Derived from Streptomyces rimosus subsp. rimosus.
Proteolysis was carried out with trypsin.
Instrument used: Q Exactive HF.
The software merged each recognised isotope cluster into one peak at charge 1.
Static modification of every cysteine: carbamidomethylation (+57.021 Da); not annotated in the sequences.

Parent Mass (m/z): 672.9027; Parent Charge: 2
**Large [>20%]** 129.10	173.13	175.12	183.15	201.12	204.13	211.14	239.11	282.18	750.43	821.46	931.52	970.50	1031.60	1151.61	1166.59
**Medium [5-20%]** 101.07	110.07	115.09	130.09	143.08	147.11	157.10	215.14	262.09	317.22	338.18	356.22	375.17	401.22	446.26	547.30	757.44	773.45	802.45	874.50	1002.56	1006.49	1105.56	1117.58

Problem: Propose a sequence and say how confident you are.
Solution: TVLPIAPQHIAGK (confidence 98%)

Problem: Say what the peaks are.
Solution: 101.07 -> immonium Q, 110.07 -> immonium H, 129.10 -> y1-H2O, 130.09 -> y1-NH3, 147.11 -> y1, 173.13 -> a2, 183.15 -> int(LP-CO), 201.12 -> b2, 204.13 -> y2, 211.14 -> int(LP), 282.18 -> int(PIA), 547.30 -> int(PQHIA), 750.43 -> y7, 821.46 -> y8, 1031.60 -> y10

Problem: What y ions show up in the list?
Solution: y1, y2, y7, y8 and y10.